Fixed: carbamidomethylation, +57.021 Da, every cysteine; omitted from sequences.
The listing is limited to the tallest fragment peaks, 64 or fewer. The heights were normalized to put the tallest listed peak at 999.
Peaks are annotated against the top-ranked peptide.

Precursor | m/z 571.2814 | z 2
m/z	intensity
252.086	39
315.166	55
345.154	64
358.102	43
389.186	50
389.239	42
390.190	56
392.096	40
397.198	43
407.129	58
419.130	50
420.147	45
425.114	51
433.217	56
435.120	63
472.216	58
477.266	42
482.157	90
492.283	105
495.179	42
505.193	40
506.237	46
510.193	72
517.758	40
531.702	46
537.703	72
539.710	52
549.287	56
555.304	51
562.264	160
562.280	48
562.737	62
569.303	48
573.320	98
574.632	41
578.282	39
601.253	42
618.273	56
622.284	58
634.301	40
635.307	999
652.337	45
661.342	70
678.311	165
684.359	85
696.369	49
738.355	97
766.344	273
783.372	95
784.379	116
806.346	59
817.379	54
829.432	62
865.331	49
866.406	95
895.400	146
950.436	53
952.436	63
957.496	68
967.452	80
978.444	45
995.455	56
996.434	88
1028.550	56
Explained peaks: 622.284 -> y5; 635.307 -> b5; 766.344 -> b6 +M; 995.455 -> b8 +QT; 967.452 -> y8-H2O; 389.186 -> b3-H2O; 978.444 -> b8-NH3; 738.355 -> a6; 562.280 -> parent-H2O++
Top candidate: RYSLDMQTK (90%)
PTMs: none
Molecular formula: C48H80N14O16S
Error: -10.1 ppm
Residues whose order the peaks leave open: R1-L4, Q7-T8

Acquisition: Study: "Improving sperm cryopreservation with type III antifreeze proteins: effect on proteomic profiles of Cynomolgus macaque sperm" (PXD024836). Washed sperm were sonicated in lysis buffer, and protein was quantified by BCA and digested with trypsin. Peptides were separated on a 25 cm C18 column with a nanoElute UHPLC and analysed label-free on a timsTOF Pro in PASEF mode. Recorded for this sample: organism: Macaca fascicularis; material: sperm. Proteolysis was carried out with trypsin. For these measurements the instrument was timsTOF Pro.